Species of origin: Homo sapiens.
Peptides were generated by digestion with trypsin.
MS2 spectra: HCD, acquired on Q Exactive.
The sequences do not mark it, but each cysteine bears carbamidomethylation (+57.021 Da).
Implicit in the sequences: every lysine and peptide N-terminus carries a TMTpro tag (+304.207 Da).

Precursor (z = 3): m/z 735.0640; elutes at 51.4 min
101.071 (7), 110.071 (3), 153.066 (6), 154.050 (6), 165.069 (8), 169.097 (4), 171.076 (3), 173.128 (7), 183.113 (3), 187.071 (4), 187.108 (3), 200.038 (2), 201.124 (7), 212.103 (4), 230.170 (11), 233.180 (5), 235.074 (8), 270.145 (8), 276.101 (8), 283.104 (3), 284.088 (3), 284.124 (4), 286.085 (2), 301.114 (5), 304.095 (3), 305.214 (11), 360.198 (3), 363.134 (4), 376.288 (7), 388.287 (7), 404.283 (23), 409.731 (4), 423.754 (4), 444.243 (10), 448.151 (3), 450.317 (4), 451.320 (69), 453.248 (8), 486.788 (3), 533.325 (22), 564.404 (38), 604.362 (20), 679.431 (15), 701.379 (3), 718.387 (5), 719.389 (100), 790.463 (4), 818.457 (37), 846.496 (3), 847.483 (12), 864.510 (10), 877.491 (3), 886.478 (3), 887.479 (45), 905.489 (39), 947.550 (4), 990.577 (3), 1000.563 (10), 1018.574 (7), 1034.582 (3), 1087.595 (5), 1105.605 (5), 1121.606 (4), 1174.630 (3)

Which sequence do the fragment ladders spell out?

Precursor record: m/z 735.0640 | charge 3+ | neutral mass 2202.170 Da.

y ions in order from the C-terminus, measured from water plus a proton (19.018):
y1 451.320: +432.302 = K(+304.21)
y2 564.404: +113.084 = L/I
y3 679.431: +115.027 = D
y5 864.510: +185.079 = possibly A + N, or G + Q (order not shown)
MH+ - last y ion: 1338.67 = a stretch that the mass alone does not identify

The b series is read from the N-terminus and starts from a proton (1.007):
b1 404.283: +403.276 = V with the terminal +304.21
b2 533.325: +129.042 = E
b3 604.362: +71.037 = A
b4 719.389: +115.027 = D
b5 818.457: +99.068 = V
b6 905.489: +87.032 = S
b7 1018.574: +113.085 = L/I
b8 1105.605: +87.031 = S

From b 1105.605, y 864.510 and the neutral mass: 234.07 = possibly M(+15.99) + S (order not shown)

So far the sequence reads VEADVSLS[234.07 Da][185.079 Da]DLK, with masses in place of the unread parts. Any L could be I.

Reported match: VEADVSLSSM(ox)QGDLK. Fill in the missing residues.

234.07 = SM(ox) (calculated 234.067)
185.079 = QG (calculated 185.080)
Whole peptide: calculated 2202.170 Da, measured 2202.170.

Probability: 99%
Ion assignments: 719.389 [b4], 451.320 [y1], 887.479 [b6-H2O], 905.489 [b6], 564.404 [y2], 818.457 [b5], 404.283 [b1], 533.325 [b2], 604.362 [b3], 679.431 [y3], 847.483 [y5-NH3], 305.214 [whole tag], 864.510 [y5], 1000.563 [b7-H2O], 235.074 [int(SM(ox))], 276.101 [int(M(ox)Q)], 1018.574 [b7], 201.124 [int(SL)], 173.128 [int(SL-CO)], 376.288 [a1], 101.071 [Imm-Q], 1087.595 [b8-H2O], 301.114 [int(QGD)], 1105.605 [b8], 423.754 [y5-H2O 2+], 790.463 [a5], 169.097 [int(VS-H2O)], 363.134 [int(SM(ox)Q)], 187.071 [int(AD)], 1121.606 [y8-CH4SO], 947.550 [y6-CH4SO], 187.108 [int(VS)], 1174.630 [b9-H2O], 183.113 [int(SL-H2O)], 1034.582 [y7-CH4SO], 701.379 [b4-H2O], 990.577 [a7], 448.151 [int(M(ox)QGD)], 846.496 [y5-H2O], 877.491 [a6]